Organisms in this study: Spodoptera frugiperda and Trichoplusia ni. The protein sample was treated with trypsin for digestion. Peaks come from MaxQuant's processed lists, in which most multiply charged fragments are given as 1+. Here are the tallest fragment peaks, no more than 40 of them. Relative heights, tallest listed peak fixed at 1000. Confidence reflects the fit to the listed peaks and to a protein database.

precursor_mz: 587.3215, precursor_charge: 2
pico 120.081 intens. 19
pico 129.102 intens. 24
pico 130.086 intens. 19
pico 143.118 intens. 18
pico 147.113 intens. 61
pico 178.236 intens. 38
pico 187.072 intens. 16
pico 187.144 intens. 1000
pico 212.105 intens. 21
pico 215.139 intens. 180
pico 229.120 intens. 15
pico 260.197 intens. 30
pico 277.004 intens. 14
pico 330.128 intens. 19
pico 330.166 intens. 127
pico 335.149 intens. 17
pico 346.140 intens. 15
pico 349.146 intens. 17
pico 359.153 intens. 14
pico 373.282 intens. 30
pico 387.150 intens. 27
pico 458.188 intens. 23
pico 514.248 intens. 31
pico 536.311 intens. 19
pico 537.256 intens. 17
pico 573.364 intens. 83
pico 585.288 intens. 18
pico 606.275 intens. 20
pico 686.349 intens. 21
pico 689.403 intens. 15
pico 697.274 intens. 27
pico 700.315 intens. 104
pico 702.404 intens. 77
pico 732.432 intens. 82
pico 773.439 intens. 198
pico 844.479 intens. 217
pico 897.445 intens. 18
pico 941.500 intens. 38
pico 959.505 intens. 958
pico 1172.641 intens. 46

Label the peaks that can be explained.
147.11 -> y1 +K; 260.20 -> y2 +I; 373.28 -> y3 +L; 573.36 -> y5 +AE; 702.40 -> y6 +E; 773.44 -> y7 +A; 844.48 -> y8 +A; 959.51 -> y9 +D; 215.14 -> b2 +TL; 330.17 -> b3 +D; 129.10 -> y1-H2O; 130.09 -> y1-NH3; 941.50 -> y9-H2O; 187.14 -> a2; 187.07 -> int DA; 229.12 -> int LD; 330.13 -> int EAE; 387.15 -> int DAAE

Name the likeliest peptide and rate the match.
TLDAAEAELIK (99%)